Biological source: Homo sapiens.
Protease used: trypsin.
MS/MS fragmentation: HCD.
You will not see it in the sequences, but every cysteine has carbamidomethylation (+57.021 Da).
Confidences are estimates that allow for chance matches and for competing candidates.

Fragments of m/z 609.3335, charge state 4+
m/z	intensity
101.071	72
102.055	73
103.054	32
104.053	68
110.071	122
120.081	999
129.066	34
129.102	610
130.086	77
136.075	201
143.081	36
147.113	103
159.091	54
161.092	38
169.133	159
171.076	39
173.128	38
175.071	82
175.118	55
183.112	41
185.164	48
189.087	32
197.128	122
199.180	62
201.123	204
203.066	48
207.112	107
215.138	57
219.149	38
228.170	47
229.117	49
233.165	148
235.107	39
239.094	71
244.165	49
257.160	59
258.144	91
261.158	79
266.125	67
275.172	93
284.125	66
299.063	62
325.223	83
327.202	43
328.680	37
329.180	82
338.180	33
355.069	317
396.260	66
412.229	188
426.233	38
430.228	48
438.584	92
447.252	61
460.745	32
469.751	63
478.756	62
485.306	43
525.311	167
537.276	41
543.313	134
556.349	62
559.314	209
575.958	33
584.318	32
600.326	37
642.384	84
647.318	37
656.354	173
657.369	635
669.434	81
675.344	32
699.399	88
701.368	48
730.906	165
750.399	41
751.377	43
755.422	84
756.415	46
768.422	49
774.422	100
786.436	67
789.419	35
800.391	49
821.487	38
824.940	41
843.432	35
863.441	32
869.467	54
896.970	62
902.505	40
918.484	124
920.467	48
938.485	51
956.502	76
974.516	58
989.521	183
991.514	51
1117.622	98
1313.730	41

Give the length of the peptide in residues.
The peptide is 22 residues long.

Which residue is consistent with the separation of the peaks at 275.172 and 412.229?
Peak-to-peak difference 137.057; matches histidine (H), residue mass 137.059.

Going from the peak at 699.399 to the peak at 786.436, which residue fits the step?
Subtraction gives 87.037, which matches the residue mass of serine (S) (87.032).

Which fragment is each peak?
147.113 -> y(1), 275.172 -> y(2), 412.229 -> y(3), 525.311 -> y(4), 656.354 -> y(5), 328.680 -> y(5) 2+, 755.422 -> y(6), 918.484 -> y(7), 989.521 -> y(8), 1117.622 -> y(9), 559.314 -> y(9) 2+, 1313.730 -> y(11), 657.369 -> y(11) 2+, 438.584 -> y(11) 3+, 730.906 -> y(12) 2+, 774.422 -> y(13) 2+, 824.940 -> y(14) 2+, 896.970 -> y(16) 2+, 203.066 -> b(2), 430.228 -> b(4), 543.313 -> b(5), 642.384 -> b(6), 699.399 -> b(7), 786.436 -> b(8), 974.516 -> b(10), 129.102 -> y(1)-H2O, 130.086 -> y(1)-NH3, 257.160 -> y(2)-H2O, 258.144 -> y(2)-NH3, 600.326 -> y(10)-NH3 2+, 284.125 -> b(3)-H2O, 768.422 -> b(8)-H2O, 869.467 -> b(9)-H2O, 956.502 -> b(10)-H2O, 478.756 -> b(10)-H2O 2+, 750.399 -> b(15)-NH3 2+, 175.071 -> a(2), 161.092 -> internal-ST-CO, 169.133 -> internal-PV-CO, 171.076 -> internal-ST-H2O, 189.087 -> internal-ST, 197.128 -> internal-PV, 207.112 -> internal-SF-CO, 228.170 -> internal-VK, 235.107 -> internal-SF, 266.125 -> internal-HQ, 325.223 -> internal-PVK, 396.260 -> internal-PVKA, 101.071 -> Q immonium, 104.053 -> M immonium, 110.071 -> H immonium, 120.081 -> F immonium, 136.075 -> Y immonium

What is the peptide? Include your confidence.
DSVKIVGSTSFPVKAYVMLHQK (99%)

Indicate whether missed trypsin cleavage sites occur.
Missed cleavages: 2; C-terminal to K4 and K14.